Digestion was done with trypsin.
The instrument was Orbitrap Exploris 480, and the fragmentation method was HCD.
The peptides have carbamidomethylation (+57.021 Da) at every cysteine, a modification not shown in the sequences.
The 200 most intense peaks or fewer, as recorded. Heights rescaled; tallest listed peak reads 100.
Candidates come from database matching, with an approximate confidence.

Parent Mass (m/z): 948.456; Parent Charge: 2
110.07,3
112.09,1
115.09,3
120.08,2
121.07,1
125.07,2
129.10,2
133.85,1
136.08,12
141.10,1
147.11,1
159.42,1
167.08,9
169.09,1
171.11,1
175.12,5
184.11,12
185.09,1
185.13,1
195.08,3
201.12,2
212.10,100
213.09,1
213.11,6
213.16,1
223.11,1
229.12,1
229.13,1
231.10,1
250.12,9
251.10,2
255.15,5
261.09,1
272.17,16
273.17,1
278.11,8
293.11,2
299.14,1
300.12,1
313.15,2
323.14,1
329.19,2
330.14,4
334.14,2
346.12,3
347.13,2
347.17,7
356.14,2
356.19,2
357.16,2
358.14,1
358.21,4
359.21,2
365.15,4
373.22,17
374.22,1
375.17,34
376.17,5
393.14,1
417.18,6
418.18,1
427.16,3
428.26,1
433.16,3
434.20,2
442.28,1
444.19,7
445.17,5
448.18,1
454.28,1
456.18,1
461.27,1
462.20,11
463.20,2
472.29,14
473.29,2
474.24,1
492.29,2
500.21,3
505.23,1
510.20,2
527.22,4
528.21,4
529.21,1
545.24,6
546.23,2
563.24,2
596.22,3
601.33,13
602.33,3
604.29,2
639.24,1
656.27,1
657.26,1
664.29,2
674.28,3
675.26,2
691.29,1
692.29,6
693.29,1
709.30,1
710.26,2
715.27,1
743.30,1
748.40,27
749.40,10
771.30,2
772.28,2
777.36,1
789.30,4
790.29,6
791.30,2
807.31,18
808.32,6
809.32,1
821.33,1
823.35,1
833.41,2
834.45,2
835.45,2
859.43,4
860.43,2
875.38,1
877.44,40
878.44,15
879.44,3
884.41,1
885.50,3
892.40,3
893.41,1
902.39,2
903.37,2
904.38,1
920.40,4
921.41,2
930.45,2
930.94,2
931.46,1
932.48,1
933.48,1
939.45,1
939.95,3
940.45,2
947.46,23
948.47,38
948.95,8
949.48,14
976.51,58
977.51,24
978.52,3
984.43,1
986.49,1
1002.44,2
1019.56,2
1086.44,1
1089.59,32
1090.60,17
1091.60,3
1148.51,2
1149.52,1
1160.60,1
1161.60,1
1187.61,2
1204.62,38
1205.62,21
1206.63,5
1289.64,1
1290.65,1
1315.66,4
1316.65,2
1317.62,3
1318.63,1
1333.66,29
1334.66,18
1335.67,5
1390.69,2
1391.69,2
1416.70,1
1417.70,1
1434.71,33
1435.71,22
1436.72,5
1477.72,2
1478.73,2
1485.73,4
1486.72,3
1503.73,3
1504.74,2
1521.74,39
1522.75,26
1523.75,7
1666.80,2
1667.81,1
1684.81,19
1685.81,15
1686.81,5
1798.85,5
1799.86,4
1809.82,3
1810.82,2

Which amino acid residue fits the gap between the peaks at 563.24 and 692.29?
Taking the difference yields 129.05, in agreement with glutamate (E), residue mass 129.04.

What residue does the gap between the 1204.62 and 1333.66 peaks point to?
Gap of 129.04 observed, consistent with residue mass 129.04 for glutamate (E).

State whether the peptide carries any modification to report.
The answer is no.

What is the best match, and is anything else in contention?
PNYSTEDIVEFEVTPR (prob. 0.99)

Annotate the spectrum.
[(112.09, "imm(R-NH3)"), (120.08, "imm(F)"), (136.08, "imm(Y)"), (175.12, "y1"), (184.11, "a2"), (195.08, "b2-NH3"), (201.12, "int. VT"), (212.10, "b2"), (213.09, "int. TE-H2O"), (213.11, "b2+i"), (213.16, "int. IV"), (223.11, "int. YS-CO"), (229.12, "int. DI"), (231.10, "int. TE"), (250.12, "int. NY-CO"), (251.10, "int. YS"), (255.15, "y2-NH3"), (272.17, "y2"), (273.17, "y2+i"), (278.11, "int. NY"), (346.12, "int. TED"), (347.13, "int. NYS-H2O"), (347.17, "a3"), (356.19, "y3-NH3"), (357.16, "b3-H2O"), (358.14, "b3-NH3"), (365.15, "int. NYS"), (373.22, "y3"), (374.22, "y3+i"), (375.17, "b3"), (376.17, "b3+i"), (433.16, "int. STED"), (434.20, "a4"), (444.19, "b4-H2O"), (445.17, "b4-NH3"), (454.28, "y4-H2O"), (462.20, "b4"), (463.20, "b4+i"), (472.29, "y4"), (473.29, "y4+i"), (505.23, "int. VEFE"), (545.24, "b5-H2O"), (563.24, "b5"), (601.33, "y5"), (602.33, "y5+i"), (664.29, "a6"), (674.28, "b6-H2O"), (675.26, "b6-NH3"), (692.29, "b6"), (693.29, "b6+i"), (748.40, "y6"), (749.40, "y6+i"), (789.30, "b7-H2O"), (790.29, "b7-NH3"), (791.30, "b7-NH3+i"), (807.31, "b7"), (808.32, "b7+i"), (809.32, "b7+2i"), (859.43, "y7-H2O"), (860.43, "y7-H2O+i"), (877.44, "y7"), (878.44, "y7+i"), (879.44, "y7+2i"), (892.40, "a8"), (893.41, "a8+i"), (902.39, "b8-H2O"), (903.37, "b8-NH3"), (904.38, "b8-NH3+i"), (920.40, "b8"), (921.41, "b8+i"), (939.45, "prec-H2O²⁺"), (976.51, "y8"), (977.51, "y8+i"), (978.52, "y8+2i"), (1002.44, "b9-NH3"), (1089.59, "y9"), (1090.60, "y9+i"), (1091.60, "y9+2i"), (1148.51, "b10"), (1204.62, "y10"), (1205.62, "y10+i"), (1206.63, "y10+2i"), (1315.66, "y11-H2O"), (1316.65, "y11-H2O+i"), (1333.66, "y11"), (1334.66, "y11+i"), (1335.67, "y11+2i"), (1416.70, "y12-H2O"), (1417.70, "y12-H2O+i"), (1434.71, "y12"), (1435.71, "y12+i"), (1436.72, "y12+2i"), (1503.73, "y13-H2O"), (1504.74, "y13-H2O+i"), (1521.74, "y13"), (1522.75, "y13+i"), (1523.75, "y13+2i"), (1666.80, "y14-H2O"), (1684.81, "y14"), (1685.81, "y14+i"), (1686.81, "y14+2i"), (1798.85, "y15"), (1799.86, "y15+i")]